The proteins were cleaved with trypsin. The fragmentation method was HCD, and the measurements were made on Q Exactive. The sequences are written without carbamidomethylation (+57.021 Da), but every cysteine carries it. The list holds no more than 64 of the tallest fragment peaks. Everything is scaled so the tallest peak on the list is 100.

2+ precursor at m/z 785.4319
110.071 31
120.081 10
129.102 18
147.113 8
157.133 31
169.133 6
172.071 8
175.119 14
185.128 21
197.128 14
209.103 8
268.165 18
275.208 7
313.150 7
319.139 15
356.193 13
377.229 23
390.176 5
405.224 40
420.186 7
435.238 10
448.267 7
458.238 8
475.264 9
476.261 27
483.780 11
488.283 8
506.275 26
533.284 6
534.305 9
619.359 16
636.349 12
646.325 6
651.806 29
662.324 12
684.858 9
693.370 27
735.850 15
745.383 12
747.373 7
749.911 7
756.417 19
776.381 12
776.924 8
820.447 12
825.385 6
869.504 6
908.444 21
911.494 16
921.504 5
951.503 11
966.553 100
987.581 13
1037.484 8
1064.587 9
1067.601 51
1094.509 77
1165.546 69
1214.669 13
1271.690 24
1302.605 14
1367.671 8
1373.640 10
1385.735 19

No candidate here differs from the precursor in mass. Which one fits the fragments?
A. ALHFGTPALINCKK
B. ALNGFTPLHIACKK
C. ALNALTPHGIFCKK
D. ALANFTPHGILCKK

B, which is ALNGFTPLHIACKK. The counts of b and y ions that match are 7 for A, 21 for B, 9 for C and 7 for D.

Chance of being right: 99%
Ion assignments:
147.113 y1
275.208 y2
435.238 y3
506.275 y4
619.359 y5
756.417 y6
869.504 y7
966.553 y8
483.780 y8^2
1067.601 y9
534.305 y9^2
1214.669 y10
1271.690 y11
636.349 y11^2
1385.735 y12
693.370 y12^2
749.911 y13^2
185.128 b2
356.193 b4
951.503 b9
1064.587 b10
129.102 y1-18
475.264 y8-17^2
684.858 y12-17^2
157.133 a2
776.924 p-17^2
172.071 NG internal
319.139 NGF internal
420.186 NGFT internal
110.071 imm(H)
120.081 imm(F)